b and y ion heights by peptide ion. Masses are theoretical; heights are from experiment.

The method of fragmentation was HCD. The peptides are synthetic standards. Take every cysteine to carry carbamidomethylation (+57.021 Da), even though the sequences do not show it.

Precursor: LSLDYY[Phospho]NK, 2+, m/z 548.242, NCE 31
[
147.11 ... 440 = y1
201.12 ... 1000 = b2
261.16 ... 140 = y2
448.18 ... 210 = y6²⁺
667.25 ... 260 = y4
782.28 ... 650 = y5
895.36 ... 880 = y6
982.39 ... 980 = y7
]

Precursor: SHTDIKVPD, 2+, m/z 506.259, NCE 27
[
225.10 ... 370 = b2
231.10 ... 1000 = y2
326.15 ... 50 = b3
330.17 ... 90 = y3
391.21 ... 30 = b7²⁺
439.74 ... 50 = b8²⁺
441.17 ... 60 = b4
458.26 ... 60 = y4
462.74 ... 60 = y8²⁺
554.26 ... 110 = b5
571.34 ... 20 = y5
682.35 ... 130 = b6
686.37 ... 30 = y6
781.42 ... 370 = b7
787.42 ... 100 = y7
]

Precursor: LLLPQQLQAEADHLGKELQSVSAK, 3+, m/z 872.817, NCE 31
[
147.11 ... 100 = y1
218.15 ... 40 = y2
227.18 ... 1000 = b2
305.18 ... 180 = y3
340.26 ... 70 = b3
404.25 ... 30 = y4
491.28 ... 80 = y5
619.34 ... 50 = y6
648.87 ... 90 = y12²⁺
732.43 ... 50 = y7
741.90 ... 40 = y14²⁺
806.42 ... 70 = y15²⁺
841.94 ... 70 = y16²⁺
861.47 ... 100 = y8
905.97 ... 80 = y17²⁺
962.51 ... 110 = y18²⁺
1026.54 ... 150 = y19²⁺
1046.58 ... 170 = y10
1090.57 ... 30 = y20²⁺
1139.10 ... 310 = y21²⁺
1159.67 ... 70 = y11
1296.73 ... 70 = y12
1611.83 ... 30 = y15
]